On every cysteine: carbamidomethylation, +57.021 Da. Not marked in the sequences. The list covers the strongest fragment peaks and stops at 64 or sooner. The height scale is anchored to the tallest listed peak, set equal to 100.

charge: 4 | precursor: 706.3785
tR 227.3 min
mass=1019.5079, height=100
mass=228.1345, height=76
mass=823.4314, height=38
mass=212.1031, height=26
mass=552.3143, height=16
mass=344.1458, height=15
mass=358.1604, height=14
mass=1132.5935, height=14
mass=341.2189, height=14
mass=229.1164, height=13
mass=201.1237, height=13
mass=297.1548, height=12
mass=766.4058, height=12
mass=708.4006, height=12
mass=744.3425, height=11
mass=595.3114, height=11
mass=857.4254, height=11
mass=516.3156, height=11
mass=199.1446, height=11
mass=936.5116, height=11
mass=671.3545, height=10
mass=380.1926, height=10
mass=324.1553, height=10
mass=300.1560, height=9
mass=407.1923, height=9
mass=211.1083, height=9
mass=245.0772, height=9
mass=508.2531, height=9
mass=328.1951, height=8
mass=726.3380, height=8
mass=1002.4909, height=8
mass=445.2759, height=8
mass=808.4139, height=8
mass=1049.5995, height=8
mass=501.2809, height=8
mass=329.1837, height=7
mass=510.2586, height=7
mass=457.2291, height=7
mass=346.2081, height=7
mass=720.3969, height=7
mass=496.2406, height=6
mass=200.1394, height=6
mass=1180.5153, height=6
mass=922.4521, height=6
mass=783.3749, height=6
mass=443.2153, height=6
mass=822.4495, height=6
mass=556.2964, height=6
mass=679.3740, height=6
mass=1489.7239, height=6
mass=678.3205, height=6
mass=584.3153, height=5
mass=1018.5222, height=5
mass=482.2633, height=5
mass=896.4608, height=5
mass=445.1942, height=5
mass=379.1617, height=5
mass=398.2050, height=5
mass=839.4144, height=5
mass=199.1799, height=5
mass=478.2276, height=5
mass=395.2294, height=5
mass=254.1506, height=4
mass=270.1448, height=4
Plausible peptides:
1) LNIPNPAQTSVVVEDLLPNHSYVFR (fairly high, 90%)
Mods: none | Formula: C128H200N34O38 | Monoisotopic mass: 2821.4763 Da | Precursor error: +3.0 ppm | Matched intensity: 61% | Protein match: Integrin beta-4 (ITGB4, P16144) | Location: 1575-1599
Fragment matches: internal VV at 199.1446; a2+ at 200.1394; internal VE-CO at 201.1237; b2-NH3+ at 211.1083; internal PN at 212.1031; b2+ at 228.1345; internal VE at 229.1164; internal ED at 245.0772; y6+++ at 270.1448; internal PAQ at 297.1548; b3+ at 341.2189; internal VED at 344.1458; internal EDL at 358.1604; internal PNPA at 380.1926; internal PAQT at 398.2050; internal VVED at 443.2153; internal VEDL at 457.2291; internal PNPAQ at 508.2531; y8++ at 510.2586; b5+ at 552.3143; y4+ at 584.3153; y5+ at 671.3545; b7+ at 720.3969; y6+ at 808.4139; y7+ at 922.4521; y8-NH3+ at 1002.4909; b10-H2O+ at 1018.5222; y8+ at 1019.5079; y9+ at 1132.5935; y12+ at 1489.7239

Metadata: The material is from Homo sapiens. Conditions of this sample: material: cell line; strain: OVCAR5. Proteins were proteolysed with trypsin. Fragmentation mode: HCD.